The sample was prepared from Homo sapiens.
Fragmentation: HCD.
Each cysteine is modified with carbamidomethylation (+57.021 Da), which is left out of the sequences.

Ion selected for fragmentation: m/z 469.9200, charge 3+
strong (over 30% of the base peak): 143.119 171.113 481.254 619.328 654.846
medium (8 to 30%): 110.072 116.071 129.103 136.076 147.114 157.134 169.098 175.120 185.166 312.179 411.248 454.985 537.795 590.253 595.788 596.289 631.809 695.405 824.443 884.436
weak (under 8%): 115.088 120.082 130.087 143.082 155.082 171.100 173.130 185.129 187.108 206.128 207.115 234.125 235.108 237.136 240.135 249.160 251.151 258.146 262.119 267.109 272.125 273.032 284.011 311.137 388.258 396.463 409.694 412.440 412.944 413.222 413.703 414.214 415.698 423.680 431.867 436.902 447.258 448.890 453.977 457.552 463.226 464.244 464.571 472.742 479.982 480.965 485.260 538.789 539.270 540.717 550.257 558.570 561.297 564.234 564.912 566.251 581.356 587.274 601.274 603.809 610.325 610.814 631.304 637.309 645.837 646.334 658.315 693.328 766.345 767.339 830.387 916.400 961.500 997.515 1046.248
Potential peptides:
  VAYLHENGIVHR, 90%
PTMs: none
Precursor mass error: -2.6 ppm
Intensity explained: 61%
Cleavages seen: 10 of 11
Protein's organism: Homo sapiens
Neutral mass: 1406.738 Da
Order not fixed by the main ion series: E6-N7
What each peak is: {"175.120": "y1 +R", "312.179": "y2 +H", "411.248": "y3 +V", "206.128": "y3^2", "581.356": "y5 +GI", "824.443": "y7 +EN", "961.500": "y8 +H", "481.254": "y8^2", "537.795": "y9^2 +L", "619.328": "y10^2 +Y", "413.222": "y10^3", "654.846": "y11^2 +A", "436.902": "y11^3", "171.113": "b2 +VA", "447.258": "b4 +YL", "884.436": "b8", "997.515": "b9 +I", "472.742": "y8-NH3^2", "610.325": "y10-H2O^2", "610.814": "y10-NH3^2", "645.837": "y11-H2O^2", "646.334": "y11-NH3^2", "143.119": "a2", "464.244": "prec-NH3^3", "207.115": "int. AY-CO", "235.108": "int. AY", "237.136": "int. VH", "251.151": "int. LH", "267.109": "int. HE", "414.214": "int. YLH", "110.072": "immonium H", "136.076": "immonium Y"}